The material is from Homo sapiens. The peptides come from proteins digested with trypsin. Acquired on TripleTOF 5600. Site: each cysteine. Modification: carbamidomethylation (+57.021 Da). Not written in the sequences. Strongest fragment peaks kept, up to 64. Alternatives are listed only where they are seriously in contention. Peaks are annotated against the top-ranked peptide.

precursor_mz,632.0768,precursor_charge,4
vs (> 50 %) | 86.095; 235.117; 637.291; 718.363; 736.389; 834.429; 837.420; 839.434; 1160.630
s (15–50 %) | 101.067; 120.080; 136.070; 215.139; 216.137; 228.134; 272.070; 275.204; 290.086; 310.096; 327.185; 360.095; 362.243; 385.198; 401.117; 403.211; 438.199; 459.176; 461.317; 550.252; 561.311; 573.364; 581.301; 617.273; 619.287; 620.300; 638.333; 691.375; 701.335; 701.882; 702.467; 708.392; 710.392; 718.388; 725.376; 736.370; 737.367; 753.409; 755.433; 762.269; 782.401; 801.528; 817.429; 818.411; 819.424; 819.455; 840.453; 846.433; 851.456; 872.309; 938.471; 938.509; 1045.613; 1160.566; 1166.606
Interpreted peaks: 275.204 y2, 362.243 y3, 461.317 y4, 702.467 y6, 801.528 y7, 1045.613 y9, 1160.630 y10, 701.882 y12^2+, 235.117 b2, 550.252 b5, 637.291 b6, 736.370 b7, 837.420 y14-NH3^2+, 403.211 b4-H2O, 619.287 b6-H2O, 718.363 b7-H2O, 817.429 b8-H2O, 459.176 int DEDV, 86.095 imm(L/I)
Best match: HPSVESVVQCEIDEDVIQVSKK
Posterior probability: 0.90
Also possible: none found
Chemical formula: C107H177N29O39S
Calculated mass: 2524.2479 Da
Mass error: +11.9 ppm
Matched intensity: 36%
Backbone bonds with an ion: 12 of 21
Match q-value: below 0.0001
From protein: Spermidine synthase (SRM, P19623)
Protein positions: 114-135